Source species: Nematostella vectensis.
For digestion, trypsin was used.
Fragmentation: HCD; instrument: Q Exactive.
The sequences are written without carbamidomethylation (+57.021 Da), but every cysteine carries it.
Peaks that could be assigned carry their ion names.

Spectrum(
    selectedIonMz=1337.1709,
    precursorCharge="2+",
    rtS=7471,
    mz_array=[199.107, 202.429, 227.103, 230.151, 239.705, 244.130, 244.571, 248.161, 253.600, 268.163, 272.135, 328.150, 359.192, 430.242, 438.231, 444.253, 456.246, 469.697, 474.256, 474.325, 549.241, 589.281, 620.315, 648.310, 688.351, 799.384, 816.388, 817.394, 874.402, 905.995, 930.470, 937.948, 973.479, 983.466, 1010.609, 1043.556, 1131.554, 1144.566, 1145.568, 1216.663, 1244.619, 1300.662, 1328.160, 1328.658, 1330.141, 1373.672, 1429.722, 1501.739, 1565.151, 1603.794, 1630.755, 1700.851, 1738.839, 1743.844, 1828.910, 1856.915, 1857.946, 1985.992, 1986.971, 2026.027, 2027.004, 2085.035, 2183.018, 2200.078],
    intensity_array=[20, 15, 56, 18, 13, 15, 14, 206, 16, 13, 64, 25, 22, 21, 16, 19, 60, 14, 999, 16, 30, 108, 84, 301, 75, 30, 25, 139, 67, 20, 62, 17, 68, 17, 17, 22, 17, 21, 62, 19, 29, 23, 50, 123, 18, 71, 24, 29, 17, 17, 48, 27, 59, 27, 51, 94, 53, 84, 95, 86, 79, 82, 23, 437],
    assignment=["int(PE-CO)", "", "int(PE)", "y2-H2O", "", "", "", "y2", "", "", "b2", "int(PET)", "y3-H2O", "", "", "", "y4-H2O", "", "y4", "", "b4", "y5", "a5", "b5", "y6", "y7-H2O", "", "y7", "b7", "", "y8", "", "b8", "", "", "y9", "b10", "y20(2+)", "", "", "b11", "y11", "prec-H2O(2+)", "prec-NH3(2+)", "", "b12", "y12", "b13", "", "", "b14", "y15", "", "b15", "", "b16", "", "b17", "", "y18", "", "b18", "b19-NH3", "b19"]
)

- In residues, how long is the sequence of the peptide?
  It has 23 residues.

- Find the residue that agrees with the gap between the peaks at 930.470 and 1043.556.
  It works out to 113.086, which fits leucine or isoleucine (L/I) (residue mass 113.084).

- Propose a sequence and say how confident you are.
  RDNYVPEVSALEQELIEVDPETK
Confidence: near certain
Could also be: none found